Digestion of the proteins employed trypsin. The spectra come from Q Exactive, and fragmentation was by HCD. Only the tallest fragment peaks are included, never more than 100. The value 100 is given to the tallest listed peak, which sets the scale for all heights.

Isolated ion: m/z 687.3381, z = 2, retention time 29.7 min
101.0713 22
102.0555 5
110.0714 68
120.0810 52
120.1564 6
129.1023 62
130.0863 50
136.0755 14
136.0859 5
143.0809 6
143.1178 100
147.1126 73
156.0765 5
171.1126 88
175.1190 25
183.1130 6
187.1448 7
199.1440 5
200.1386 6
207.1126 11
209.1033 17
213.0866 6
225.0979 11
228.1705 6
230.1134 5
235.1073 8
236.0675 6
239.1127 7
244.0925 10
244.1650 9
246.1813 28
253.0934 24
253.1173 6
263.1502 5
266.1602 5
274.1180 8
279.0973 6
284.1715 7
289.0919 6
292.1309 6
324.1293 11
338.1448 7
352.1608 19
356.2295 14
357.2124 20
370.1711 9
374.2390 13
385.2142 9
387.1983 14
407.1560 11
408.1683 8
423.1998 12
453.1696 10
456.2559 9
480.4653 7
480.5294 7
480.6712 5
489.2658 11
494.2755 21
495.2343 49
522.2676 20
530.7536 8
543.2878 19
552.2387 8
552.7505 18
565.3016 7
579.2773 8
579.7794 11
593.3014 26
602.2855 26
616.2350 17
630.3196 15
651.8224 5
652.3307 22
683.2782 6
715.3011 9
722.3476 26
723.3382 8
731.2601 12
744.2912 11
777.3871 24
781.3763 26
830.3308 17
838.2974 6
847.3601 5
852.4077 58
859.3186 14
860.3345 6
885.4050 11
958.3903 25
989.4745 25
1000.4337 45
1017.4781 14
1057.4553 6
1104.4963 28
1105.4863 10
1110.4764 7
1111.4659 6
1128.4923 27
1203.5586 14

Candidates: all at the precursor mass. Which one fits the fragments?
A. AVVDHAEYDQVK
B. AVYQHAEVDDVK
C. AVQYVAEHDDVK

A fits best. Match counts for b and y ions: 21 for A, 7 for B and 7 for C.

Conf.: very strong, 99%
Marked peaks: y1 147.1126, y2 246.1813, y3 374.2390, y4 489.2658, y5 652.3307, y6 781.3763, y7 852.4077, y8 989.4745, y8^2+ 495.2343, y9 1104.4963, y9^2+ 552.7505, y10 1203.5586, y10^2+ 602.2855, y11^2+ 651.8224, b2 171.1126, b5 522.2676, b6 593.3014, b7 722.3476, b8 885.4050, b9 1000.4337, b10 1128.4923, y1-H2O 129.1023, y1-NH3 130.0863, y2-H2O 228.1705, y3-H2O 356.2295, y3-NH3 357.2124, b10-H2O 1110.4764, b10-NH3 1111.4659, a2 143.1178, int VV 199.1440, int HA 209.1033, int DH-CO 225.0979, int DQ 244.0925, int DH 253.0934, int YD 279.0973, int DHA 324.1293, int HAE 338.1448, int VDH 352.1608, int YDQ 407.1560, int VDHA 423.1998, int DHAE 453.1696, imm. Q 101.0713, imm. E 102.0555, imm. H 110.0714, imm. Y 136.0755